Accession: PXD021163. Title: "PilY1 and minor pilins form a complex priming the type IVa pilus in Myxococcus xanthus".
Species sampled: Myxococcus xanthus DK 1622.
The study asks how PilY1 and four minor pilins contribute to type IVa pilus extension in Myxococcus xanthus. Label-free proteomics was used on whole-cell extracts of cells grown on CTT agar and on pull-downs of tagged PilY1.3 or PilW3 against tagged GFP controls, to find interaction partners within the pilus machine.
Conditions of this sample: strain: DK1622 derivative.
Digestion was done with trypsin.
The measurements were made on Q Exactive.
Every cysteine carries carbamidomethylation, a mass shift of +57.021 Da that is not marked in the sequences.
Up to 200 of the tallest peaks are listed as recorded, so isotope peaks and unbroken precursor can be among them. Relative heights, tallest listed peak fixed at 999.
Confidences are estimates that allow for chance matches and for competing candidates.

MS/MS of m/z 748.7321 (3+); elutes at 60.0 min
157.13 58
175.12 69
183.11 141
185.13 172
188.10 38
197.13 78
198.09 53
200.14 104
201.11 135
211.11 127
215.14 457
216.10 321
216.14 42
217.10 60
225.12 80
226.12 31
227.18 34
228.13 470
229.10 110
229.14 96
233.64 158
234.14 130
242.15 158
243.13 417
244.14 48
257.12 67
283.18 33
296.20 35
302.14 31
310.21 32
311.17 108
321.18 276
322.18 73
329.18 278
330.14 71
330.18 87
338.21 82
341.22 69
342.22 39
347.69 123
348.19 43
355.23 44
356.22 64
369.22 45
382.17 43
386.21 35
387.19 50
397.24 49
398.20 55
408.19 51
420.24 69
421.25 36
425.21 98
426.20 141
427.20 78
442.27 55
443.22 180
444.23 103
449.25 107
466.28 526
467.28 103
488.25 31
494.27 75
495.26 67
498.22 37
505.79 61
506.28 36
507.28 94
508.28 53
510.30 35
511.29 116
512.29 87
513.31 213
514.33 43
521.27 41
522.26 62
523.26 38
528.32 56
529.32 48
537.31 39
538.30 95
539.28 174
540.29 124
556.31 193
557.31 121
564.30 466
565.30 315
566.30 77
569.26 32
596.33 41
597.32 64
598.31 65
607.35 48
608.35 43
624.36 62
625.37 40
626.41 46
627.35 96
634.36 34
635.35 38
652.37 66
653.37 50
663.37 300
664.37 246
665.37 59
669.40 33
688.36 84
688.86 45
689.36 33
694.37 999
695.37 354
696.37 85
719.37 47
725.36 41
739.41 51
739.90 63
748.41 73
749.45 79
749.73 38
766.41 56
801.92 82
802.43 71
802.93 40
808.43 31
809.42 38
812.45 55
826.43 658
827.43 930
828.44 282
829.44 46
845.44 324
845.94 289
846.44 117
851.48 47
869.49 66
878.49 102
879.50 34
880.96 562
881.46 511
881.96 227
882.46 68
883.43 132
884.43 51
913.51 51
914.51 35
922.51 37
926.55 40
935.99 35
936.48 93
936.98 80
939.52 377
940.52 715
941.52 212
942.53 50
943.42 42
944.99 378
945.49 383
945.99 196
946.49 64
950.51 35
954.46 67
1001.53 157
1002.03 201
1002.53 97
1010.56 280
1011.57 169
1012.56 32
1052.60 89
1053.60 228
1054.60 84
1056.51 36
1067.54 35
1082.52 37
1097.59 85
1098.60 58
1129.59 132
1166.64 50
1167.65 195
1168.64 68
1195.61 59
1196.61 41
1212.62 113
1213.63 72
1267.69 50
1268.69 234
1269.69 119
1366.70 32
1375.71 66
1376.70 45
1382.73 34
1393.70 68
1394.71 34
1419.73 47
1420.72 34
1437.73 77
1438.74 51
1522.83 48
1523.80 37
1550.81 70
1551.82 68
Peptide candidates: {"ELLQASARPPTSDAIPMPPPR": "confident, 99%"}
Error: +0.5 ppm
Explained intensity: 37%
Cleavages seen: 14 of 20
From protein: Cell division protein FtsK (MXAN_5187, Q1D1Y3)
Residues: 630-650
Organism: Myxococcus xanthus
Observed mass: 2243.174 Da
Interpreted peaks:
- 694.37: y6
- 880.96: y17++
- 466.28: y4
- 881.46: y17++ iso1
- 215.14: a2
- 243.13: b2
- 945.49: y18++ iso1
- 944.99: y18++
- 695.37: y6 iso1
- 845.44: y16++
- 845.94: y16++ iso1
- 881.96: y17++ iso2
- 1002.03: y19++ iso1
- 945.99: y18++ iso2
- 233.64: y4++
- 1001.53: y19++
- 347.69: y6++
- 846.44: y16++ iso2
- 449.25: y4-NH3
- 467.28: y4 iso1
- 878.49: y8
- 1002.53: y19++ iso2
- 936.48: y18-NH3++
- 696.37: y6 iso2
- 688.36: y13++
- 338.21: b3-H2O
- 801.92: y15++
- 936.98: y18-NH3++ iso1
- 225.12: b2-H2O
- 1437.73: b14
- 802.43: y15++ iso1
- 1550.81: b15
- 175.12: y1
- 1551.82: b15 iso1
- 882.46: y17++ iso3
- 869.49: b8
- 1375.71: y13
- 946.49: y18++ iso3
- 356.22: b3
- 597.32: y5
- 766.41: y14++
- 1438.74: b14 iso1
- 387.19: int. SDAI
- 1522.83: a15
- 244.14: b2 iso1
- 719.37: b14++
- 1419.73: b14-H2O
- 851.48: b8-H2O
- 369.22: y3
- 688.86: y13++ iso1
- 355.23: int. LLQ
- 348.19: y6++ iso1
- 216.14: a2 iso1
- 802.93: y15++ iso2
- 537.31: b5-H2O
- 386.21: int. ASAR
- 935.99: y18-H2O++
- 1420.72: b14-H2O iso1
- 879.50: y8 iso1
- 689.36: y13++ iso2
- 1366.70: b13
- 488.25: y9-H2O++
Likely also present: LNTNLIYVGSVSSK/2 at m/z 747.91, with b2 228.13, y2 234.14, y3 321.18, b3 329.18, y4 420.24, b4 443.22, y5 507.28, b5 556.31, y6 564.30, y7 663.37, b6 669.40, y8 826.43, y9 939.52, y10 1052.60, y11 1166.64, y12 1267.69